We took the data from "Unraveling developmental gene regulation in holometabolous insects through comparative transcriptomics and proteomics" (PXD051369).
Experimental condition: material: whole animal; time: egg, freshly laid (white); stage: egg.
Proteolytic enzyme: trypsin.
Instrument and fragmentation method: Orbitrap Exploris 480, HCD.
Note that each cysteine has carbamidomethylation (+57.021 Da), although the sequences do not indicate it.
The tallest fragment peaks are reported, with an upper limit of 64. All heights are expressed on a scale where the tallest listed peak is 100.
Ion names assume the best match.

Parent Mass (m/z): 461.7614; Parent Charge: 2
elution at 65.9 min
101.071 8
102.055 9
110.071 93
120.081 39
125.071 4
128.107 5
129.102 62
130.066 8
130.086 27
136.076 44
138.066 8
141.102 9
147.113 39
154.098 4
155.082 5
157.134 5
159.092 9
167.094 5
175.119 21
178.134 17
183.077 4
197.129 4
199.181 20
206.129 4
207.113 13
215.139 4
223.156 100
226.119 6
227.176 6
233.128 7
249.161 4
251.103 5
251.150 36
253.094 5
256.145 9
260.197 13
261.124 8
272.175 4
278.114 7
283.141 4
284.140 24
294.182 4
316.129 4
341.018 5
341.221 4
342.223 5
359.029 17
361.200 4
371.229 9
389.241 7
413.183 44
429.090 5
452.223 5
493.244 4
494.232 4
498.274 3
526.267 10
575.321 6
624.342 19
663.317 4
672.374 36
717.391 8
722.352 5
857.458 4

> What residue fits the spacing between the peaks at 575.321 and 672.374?
They sit 97.053 apart, and that matches proline (P) (residue mass 97.053).

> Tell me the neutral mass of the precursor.
Take the m/z, subtract 1.00728, multiply what remains by 2, and you get 921.508 Da.

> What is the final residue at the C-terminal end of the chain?
Lysine [K].

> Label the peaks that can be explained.
* 147.113 = y1 +K
* 260.197 = y2 +L
* 389.241 = y3 +E
* 575.321 = y4 +W
* 672.374 = y5 +P
* 251.150 = b2 +HI
* 129.102 = y1-H2O
* 130.086 = y1-NH3
* 371.229 = y3-H2O
* 223.156 = a2
* 256.145 = int(PW-CO)
* 284.140 = int(PW)
* 316.129 = int(WE)
* 413.183 = int(PWE)
* 526.267 = int(IPWE)
* 102.055 = Imm-E
* 110.071 = Imm-H
* 159.092 = Imm-W

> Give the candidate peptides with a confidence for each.
HIPWELK [0.99]